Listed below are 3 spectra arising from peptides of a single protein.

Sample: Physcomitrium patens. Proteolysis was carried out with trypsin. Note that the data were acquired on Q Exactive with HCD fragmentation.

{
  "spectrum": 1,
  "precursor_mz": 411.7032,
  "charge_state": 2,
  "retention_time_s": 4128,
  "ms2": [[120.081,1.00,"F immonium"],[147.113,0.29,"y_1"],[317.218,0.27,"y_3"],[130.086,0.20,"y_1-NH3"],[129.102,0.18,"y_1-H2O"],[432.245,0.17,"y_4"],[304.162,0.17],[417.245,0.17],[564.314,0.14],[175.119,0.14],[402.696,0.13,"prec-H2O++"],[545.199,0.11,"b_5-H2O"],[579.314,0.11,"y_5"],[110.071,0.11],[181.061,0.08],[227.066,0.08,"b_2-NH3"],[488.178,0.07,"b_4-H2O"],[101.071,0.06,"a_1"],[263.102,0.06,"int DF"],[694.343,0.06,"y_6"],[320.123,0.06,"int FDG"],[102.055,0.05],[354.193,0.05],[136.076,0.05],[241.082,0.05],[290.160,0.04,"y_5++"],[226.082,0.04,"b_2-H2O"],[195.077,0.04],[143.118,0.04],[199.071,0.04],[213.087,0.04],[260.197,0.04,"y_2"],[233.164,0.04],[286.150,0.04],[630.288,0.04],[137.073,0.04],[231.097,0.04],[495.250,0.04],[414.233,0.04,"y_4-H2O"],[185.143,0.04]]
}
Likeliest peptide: QDFDGLK
Assignment confidence: high

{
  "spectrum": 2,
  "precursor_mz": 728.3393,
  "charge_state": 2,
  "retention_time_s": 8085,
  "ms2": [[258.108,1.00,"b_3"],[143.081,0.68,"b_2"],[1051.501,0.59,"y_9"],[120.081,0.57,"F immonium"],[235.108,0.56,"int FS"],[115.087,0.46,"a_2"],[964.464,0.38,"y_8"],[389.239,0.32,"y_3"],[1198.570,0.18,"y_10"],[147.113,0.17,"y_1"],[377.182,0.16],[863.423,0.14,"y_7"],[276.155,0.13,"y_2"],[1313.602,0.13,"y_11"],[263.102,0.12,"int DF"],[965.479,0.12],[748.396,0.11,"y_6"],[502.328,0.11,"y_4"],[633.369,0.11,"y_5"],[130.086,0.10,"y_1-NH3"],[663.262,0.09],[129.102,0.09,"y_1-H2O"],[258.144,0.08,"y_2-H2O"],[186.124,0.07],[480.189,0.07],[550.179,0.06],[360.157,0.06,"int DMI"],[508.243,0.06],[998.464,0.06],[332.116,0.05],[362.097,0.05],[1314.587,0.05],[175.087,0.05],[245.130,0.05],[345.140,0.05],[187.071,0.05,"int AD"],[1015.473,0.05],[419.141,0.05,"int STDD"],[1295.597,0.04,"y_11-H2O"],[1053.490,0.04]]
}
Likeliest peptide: AADFSTDDMILEK
Assignment confidence: high

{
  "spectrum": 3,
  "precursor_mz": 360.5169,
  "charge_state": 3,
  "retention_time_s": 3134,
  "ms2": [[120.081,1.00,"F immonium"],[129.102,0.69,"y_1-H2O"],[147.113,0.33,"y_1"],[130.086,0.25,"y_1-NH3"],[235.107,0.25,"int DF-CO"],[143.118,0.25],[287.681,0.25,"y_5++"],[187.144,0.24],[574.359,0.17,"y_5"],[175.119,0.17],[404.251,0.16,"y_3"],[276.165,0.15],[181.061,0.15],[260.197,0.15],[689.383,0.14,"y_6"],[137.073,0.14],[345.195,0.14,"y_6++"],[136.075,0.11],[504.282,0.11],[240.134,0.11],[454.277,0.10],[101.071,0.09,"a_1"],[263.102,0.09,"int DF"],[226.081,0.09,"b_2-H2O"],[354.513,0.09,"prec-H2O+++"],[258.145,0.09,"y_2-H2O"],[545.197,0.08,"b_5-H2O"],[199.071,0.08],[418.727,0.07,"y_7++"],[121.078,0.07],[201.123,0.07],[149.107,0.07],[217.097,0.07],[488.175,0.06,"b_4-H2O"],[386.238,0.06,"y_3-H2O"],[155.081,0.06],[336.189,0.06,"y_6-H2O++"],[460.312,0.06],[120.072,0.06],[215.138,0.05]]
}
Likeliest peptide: QDFDGLKEK
Assignment confidence: high

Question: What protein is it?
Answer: NAD-dependent epimerase/dehydratase domain-containing protein (LOC112275182, A9SEW4).

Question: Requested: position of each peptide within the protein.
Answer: QDFDGLK (155-161), QDFDGLKEK (155-163), AADFSTDDMILEK (399-411).

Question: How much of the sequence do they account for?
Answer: 5% of the protein: 22 of 420 residues.